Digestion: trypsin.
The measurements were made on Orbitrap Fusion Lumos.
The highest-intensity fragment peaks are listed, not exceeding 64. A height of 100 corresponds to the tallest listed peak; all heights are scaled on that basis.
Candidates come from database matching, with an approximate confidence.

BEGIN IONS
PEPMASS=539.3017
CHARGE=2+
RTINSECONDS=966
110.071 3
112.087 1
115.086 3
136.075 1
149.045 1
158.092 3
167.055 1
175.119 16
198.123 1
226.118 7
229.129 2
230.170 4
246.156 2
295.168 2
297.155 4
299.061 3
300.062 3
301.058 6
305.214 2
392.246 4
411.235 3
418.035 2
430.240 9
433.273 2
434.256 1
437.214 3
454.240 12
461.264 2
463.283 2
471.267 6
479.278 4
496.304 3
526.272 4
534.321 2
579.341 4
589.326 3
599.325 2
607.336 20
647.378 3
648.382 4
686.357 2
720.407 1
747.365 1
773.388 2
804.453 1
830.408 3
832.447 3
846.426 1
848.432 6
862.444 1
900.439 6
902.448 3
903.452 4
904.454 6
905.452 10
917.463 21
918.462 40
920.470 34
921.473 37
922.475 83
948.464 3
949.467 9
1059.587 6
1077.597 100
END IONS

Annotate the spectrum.
112.09 R-NH3 immonium, 158.09 y_1-NH3, 175.12 y_1, 229.13 y_2-NH3, 246.16 y_2, 305.21 cleaved tag, 392.25 b_1, 454.24 y_4-NH3, 461.26 b_2-H2O, 471.27 y_4, 479.28 b_2, 579.34 a_3, 589.33 b_3-H2O, 599.33 y_5, 607.34 b_3, 686.36 y_6, 804.45 a_5, 832.45 b_5, 1077.60 precursor

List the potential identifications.
1. (+304.21)-SSQQPAR, probability 98%

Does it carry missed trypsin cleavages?
No site was missed.